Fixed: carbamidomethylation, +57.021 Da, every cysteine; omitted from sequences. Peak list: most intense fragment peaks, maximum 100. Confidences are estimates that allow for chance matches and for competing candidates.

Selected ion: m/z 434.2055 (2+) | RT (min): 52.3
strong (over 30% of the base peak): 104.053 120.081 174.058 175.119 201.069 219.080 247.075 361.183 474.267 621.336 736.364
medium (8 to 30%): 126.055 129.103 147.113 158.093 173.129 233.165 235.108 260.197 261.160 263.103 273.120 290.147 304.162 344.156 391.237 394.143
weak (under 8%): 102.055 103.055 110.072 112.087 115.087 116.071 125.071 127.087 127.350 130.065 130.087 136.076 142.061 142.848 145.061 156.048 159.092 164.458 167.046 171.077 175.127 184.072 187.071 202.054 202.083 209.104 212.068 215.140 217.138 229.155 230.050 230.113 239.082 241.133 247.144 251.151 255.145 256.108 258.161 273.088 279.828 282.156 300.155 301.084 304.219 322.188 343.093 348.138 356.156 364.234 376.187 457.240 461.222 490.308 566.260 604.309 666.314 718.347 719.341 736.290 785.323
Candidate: MDFLADR (99%)
PTMs: none | Chemical formula: C37H58N10O12S | Calculated monoisotopic mass: 866.3956 Da | Protein match: Complement component 1 Q subcomponent-binding protein, mitochondrial (C1QBP, Q07021) | Organism: Homo sapiens | Measured neutral mass: 866.396 Da
Marked peaks:
175.119 → y1
290.147 → y2
361.183 → y3
474.267 → y4
621.336 → y5
736.364 → y6
247.075 → b2
394.143 → b3
158.093 → y1-NH3
273.120 → y2-NH3
344.156 → y3-NH3
457.240 → y4-NH3
604.309 → y5-NH3
718.347 → y6-H2O
719.341 → y6-NH3
219.080 → a2
187.071 → internal AD
233.165 → internal FL-CO
235.108 → internal DF-CO
261.160 → internal FL
263.103 → internal DF
300.155 → internal LAD
376.187 → internal DFL
104.053 → imm M
112.087 → imm R-NH3
120.081 → imm F

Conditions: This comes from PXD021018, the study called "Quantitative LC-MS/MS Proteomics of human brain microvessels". The analysed material came from Homo sapiens. Experimental condition: material: brain microvessels; extract: tryptic peptides (FASP). Proteins were cut into peptides with trypsin. Mass spectrometer: Q Exactive HF. Fragmentation method: HCD.